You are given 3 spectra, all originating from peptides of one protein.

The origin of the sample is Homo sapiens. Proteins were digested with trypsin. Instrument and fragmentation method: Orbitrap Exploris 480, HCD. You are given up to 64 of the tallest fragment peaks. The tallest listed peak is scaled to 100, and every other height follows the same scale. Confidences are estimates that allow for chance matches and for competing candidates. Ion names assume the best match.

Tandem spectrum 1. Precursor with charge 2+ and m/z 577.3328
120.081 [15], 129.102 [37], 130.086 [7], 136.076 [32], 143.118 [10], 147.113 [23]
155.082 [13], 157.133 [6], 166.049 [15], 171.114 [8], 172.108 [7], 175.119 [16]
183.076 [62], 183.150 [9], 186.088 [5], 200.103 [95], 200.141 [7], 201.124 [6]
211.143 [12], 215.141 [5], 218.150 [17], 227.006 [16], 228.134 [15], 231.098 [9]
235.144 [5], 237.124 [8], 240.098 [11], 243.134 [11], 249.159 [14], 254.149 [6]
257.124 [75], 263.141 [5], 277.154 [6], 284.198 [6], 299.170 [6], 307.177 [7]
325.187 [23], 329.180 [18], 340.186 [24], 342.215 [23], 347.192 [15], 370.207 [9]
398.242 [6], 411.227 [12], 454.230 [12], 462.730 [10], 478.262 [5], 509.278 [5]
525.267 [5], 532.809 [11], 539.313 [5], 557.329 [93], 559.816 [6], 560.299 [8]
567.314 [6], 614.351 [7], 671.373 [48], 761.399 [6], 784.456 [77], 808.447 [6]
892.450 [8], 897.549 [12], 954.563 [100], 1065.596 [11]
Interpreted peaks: 147.11 -> y1+; 218.15 -> y2+; 347.19 -> y3+; 557.33 -> y5+; 671.37 -> y6+; 784.46 -> y7+; 954.56 -> y9+; 200.10 -> b2+; 257.12 -> b3+; 370.21 -> b4+; 129.10 -> y1-H2O+; 130.09 -> y1-NH3+; 200.14 -> y2-H2O+; 201.12 -> y2-NH3+; 329.18 -> y3-H2O+; 539.31 -> y5-H2O+; 1065.60 -> y10-NH3+; 532.81 -> y10-H2O++; 183.08 -> b2-NH3+; 240.10 -> b3-NH3+; 172.11 -> a2+; 342.22 -> a4+; 143.12 -> internal GI-CO; 171.11 -> internal GI; 183.15 -> internal PI-CO; 186.09 -> internal QG; 211.14 -> internal PI; 215.14 -> internal IE-CO; 228.13 -> internal IN; 243.13 -> internal IE; 284.20 -> internal GII; 299.17 -> internal QGI; 325.19 -> internal INP; 340.19 -> internal PIE; 398.24 -> internal GIIN; 411.23 -> internal PIEA; 454.23 -> internal NPIE
ID: AQGIINPIEAK - 99%

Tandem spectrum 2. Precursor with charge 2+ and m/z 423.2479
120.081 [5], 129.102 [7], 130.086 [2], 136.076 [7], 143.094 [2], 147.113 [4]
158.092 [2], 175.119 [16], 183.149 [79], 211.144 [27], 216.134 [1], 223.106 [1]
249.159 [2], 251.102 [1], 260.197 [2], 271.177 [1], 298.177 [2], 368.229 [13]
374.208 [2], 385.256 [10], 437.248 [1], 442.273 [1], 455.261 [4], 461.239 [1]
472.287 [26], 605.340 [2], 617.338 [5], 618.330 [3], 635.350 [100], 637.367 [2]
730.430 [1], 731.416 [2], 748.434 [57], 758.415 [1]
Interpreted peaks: 175.12 -> y1+; 385.26 -> y3+; 472.29 -> y4+; 635.35 -> y5+; 748.43 -> y6+; 211.14 -> b2+; 374.21 -> b3+; 461.24 -> b4+; 158.09 -> y1-NH3+; 271.18 -> y2-NH3+; 368.23 -> y3-NH3+; 455.26 -> y4-NH3+; 617.34 -> y5-H2O+; 618.33 -> y5-NH3+; 730.43 -> y6-H2O+; 183.15 -> a2+; 223.11 -> internal YS-CO; 251.10 -> internal YS; 298.18 -> internal SPI; 136.08 -> imm(Y)
ID: PLYSPIR - 99%

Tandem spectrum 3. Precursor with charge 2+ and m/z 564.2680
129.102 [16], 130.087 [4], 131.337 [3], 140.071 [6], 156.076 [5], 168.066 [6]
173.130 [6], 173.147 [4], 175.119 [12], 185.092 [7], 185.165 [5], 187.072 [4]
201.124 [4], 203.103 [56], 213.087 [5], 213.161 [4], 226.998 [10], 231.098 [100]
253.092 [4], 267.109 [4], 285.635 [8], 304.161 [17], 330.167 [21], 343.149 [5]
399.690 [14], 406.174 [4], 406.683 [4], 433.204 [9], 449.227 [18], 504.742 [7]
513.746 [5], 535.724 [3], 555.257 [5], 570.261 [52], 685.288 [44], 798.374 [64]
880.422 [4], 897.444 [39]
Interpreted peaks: 175.12 -> y1+; 304.16 -> y2+; 433.20 -> y3+; 570.26 -> y4+; 285.64 -> y4++; 685.29 -> y5+; 343.15 -> y5++; 798.37 -> y6+; 399.69 -> y6++; 897.44 -> y7+; 449.23 -> y7++; 513.75 -> y8++; 231.10 -> b2+; 330.17 -> b3+; 880.42 -> y7-NH3+; 504.74 -> y8-H2O++; 213.09 -> b2-H2O+; 203.10 -> a2+; 185.17 -> internal VL-CO; 213.16 -> internal VL; 253.09 -> internal DH; 267.11 -> internal HE
ID: TEVLDHEER - 99%

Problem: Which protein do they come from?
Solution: Tuftelin-interacting protein 11 (TFIP11, Q9UBB9).

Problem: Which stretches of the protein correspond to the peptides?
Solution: AQGIINPIEAK (172-182), TEVLDHEER (360-368), PLYSPIR (565-571).

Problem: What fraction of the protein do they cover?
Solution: They account for 27 of the protein's 837 residues (3%).